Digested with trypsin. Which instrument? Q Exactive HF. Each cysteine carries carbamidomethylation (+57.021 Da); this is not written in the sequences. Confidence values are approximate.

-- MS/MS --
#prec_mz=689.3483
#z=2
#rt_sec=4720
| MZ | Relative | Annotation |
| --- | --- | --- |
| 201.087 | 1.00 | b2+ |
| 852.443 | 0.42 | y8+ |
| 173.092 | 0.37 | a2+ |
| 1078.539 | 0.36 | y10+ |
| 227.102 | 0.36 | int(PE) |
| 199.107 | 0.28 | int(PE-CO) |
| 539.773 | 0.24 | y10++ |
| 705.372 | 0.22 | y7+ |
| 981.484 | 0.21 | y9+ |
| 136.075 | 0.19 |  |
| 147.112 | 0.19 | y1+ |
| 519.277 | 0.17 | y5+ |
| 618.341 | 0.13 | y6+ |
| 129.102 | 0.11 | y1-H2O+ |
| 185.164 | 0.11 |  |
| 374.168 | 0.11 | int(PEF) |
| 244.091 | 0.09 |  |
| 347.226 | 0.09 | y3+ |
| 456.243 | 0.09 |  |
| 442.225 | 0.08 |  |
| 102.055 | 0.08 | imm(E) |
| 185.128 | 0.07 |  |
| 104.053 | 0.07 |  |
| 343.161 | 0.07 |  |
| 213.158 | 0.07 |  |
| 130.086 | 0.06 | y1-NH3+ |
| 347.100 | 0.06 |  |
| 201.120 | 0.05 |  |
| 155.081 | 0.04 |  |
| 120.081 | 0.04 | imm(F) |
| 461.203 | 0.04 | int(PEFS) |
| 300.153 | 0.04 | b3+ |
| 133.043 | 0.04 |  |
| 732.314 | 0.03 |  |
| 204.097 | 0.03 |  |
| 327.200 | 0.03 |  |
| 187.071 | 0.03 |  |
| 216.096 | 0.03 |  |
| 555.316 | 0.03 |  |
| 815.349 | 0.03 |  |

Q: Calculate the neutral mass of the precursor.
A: First m/z − 1.00728, then × 2: 1376.682 Da.

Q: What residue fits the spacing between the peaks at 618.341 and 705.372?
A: The separation is 87.031, consistent with serine (S) at residue mass 87.032.

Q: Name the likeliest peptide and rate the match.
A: AEVPEFSVGDTVK - confident

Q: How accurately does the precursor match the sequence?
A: Compared with the calculated m/z (689.3485), the error amounts to -0.2 ppm.